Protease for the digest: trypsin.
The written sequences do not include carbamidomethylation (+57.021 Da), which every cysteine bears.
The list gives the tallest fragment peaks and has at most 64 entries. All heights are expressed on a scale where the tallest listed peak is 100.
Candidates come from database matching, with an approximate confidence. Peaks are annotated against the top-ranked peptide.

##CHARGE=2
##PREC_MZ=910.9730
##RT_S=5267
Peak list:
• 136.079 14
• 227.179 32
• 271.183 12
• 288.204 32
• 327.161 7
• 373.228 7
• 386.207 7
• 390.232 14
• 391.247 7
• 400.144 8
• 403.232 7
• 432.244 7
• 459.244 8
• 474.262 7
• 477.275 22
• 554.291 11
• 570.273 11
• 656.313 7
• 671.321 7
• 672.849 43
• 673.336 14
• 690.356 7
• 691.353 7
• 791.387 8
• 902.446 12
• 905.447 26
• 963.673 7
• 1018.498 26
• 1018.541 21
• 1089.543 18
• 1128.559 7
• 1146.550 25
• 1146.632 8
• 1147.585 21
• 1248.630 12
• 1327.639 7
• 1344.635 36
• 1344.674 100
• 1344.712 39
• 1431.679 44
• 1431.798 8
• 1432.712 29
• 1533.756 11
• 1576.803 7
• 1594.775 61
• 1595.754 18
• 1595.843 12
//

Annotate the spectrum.
136.079 [Y immonium], 227.179 [b2], 288.204 [y2], 386.207 [y3-NH3], 390.232 [b3], 403.232 [y3], 474.262 [y4], 477.275 [b4], 554.291 [int PTGALN], 672.849 [y13++], 791.387 [y7], 902.446 [parent-NH3++], 905.447 [y8], 1018.498 [y9], 1089.543 [y10], 1128.559 [y11-H2O], 1327.639 [y13-NH3], 1344.674 [y13], 1431.679 [y14], 1533.756 [b15], 1594.775 [y15]

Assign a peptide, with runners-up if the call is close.
LIYSPTGALNTDTADIR (near certain)

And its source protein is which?
Leucine aminopeptidase (A0A345G0S4), residues 67 to 83; it is shared, with other genes numbering 2.

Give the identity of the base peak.
Peak m/z 1344.674 -> y13: the last 13 residues (PTGALNTDTADIR), charge 1+.